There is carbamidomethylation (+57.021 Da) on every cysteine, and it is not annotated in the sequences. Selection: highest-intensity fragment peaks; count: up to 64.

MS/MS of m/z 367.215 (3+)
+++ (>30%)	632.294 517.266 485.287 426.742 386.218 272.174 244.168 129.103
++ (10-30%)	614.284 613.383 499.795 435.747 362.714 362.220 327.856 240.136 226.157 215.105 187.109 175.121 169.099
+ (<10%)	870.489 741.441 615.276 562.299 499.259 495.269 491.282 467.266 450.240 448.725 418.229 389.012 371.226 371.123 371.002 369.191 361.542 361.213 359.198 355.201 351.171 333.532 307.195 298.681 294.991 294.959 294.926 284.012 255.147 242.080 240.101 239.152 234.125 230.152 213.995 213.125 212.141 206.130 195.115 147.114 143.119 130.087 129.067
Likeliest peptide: TKEQKVNPR (almost certain)
PTMs: none
Molecular formula: C46H82N16O15
Calculated mass: 1098.6146 Da
Matched intensity: 37%
Bonds covered: 8 of 8
From protein: Arginine--tRNA ligase, cytoplasmic (RARS1, P54136)
Position in protein: 127-135
Neutral mass: 1098.623 Da
Order not shown by the fragments: none
Peak assignments:
y1 175.121
b2-H2O 212.141
b2-NH3 213.125
b2 230.152
y2-NH3 255.147
y2 272.174
y5-NH3++ 298.681
y5++ 307.195
y8+++ 333.532
b3 359.198
prec-H2O+++ 361.213
prec-NH3+++ 361.542
y6-NH3++ 362.714
y3-NH3 369.191
y6++ 371.226
y3 386.218
y7-H2O++ 426.742
y7++ 435.747
y4 485.287
y8-NH3++ 491.282
y8++ 499.795
y5 613.383
y6 741.441
y7 870.489

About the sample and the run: The sample analysed here came from Homo sapiens. The enzyme used for digestion was trypsin. The technique used to fragment the peptides was HCD.